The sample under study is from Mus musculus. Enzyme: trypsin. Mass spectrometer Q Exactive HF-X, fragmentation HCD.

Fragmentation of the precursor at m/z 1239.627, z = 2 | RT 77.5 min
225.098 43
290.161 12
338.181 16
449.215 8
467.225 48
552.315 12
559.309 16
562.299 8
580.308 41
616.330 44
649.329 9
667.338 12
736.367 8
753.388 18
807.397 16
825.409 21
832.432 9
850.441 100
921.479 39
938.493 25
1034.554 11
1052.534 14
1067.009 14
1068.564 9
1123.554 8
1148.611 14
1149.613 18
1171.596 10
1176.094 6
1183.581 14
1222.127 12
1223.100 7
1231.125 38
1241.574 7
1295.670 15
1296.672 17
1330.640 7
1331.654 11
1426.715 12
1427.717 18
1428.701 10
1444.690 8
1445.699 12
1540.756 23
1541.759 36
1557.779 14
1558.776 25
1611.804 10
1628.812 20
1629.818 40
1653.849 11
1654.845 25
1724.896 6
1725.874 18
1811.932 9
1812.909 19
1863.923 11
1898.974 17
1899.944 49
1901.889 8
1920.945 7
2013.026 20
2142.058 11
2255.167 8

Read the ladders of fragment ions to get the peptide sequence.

At charge 2+, a precursor m/z of 1239.627 gives a neutral mass of 2477.239 Da.

y series read C-terminus first; origin at water plus a proton (19.018):
y? 559.309: +540.291 = an open gap
y? 616.330: +57.021 = G
y? 753.388: +137.058 = H
y? 850.441: +97.053 = P
y? 921.479: +71.038 = A
y? 1034.554: +113.075 = L/I
y? 1148.611: +114.057 = N
y? 1295.670: +147.059 = F
y? 1426.715: +131.045 = M
y? 1540.756: +114.041 = N
y? 1653.849: +113.093 = L/I
y? 1724.896: +71.047 = A
The whole peptide (MH+) lies 753.35 above the last y ion, matching an open gap

b ladder, read from the N-terminal end, beginning with a proton (1.007):
b2 225.098: +224.091 = maybe H + S; order not shown
b3 338.181: +113.083 = L/I
b4 467.225: +129.044 = E
b5 580.308: +113.083 = L/I
b6 667.338: +87.030 = S
b8 825.409: +158.071 = maybe A + S, or G + T; order not shown
b9 938.493: +113.084 = L/I
b10 1052.534: +114.041 = N
b11 1183.581: +131.047 = M
b12 1330.640: +147.059 = F
b13 1444.690: +114.050 = N
b14 1557.779: +113.089 = L/I
b15 1628.812: +71.033 = A
b16 1725.874: +97.062 = P

Joining the ladders at b 667.338 and y 1724.896: 87.02 = S

That gives [gap 224.091]LELSSALNMFNLAPHG[gap 540.291]; these steps do not settle the rest. Any L could be I.

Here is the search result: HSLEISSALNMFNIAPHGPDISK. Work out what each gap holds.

224.091: HS, 224.091 by calculation
540.291: PDISK, 540.291 by calculation
Its calculated mass is 2477.237 Da, and the precursor gives 2477.239.

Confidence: 99%
Fragment annotation:
m/z 225.098: b2
m/z 338.181: b3
m/z 449.215: b4-18
m/z 467.225: b4
m/z 552.315: a5
m/z 559.309: y5
m/z 562.299: b5-18
m/z 580.308: b5
m/z 616.330: y6
m/z 649.329: b6-18
m/z 667.338: b6
m/z 736.367: b7-18
m/z 753.388: y7
m/z 807.397: b8-18
m/z 825.409: b8
m/z 832.432: y8-18
m/z 850.441: y8
m/z 921.479: y9
m/z 938.493: b9
m/z 1034.554: y10
m/z 1052.534: b10
m/z 1148.611: y11
m/z 1149.613: y11 isotope
m/z 1183.581: b11
m/z 1231.125: p-17^2+
m/z 1295.670: y12
m/z 1296.672: y12 isotope
m/z 1330.640: b12
m/z 1331.654: b12 isotope
m/z 1426.715: y13
m/z 1427.717: y13 isotope
m/z 1444.690: b13
m/z 1445.699: b13 isotope
m/z 1540.756: y14
m/z 1541.759: y14 isotope
m/z 1557.779: b14
m/z 1558.776: b14 isotope
m/z 1628.812: b15
m/z 1653.849: y15
m/z 1724.896: y16
m/z 1725.874: b16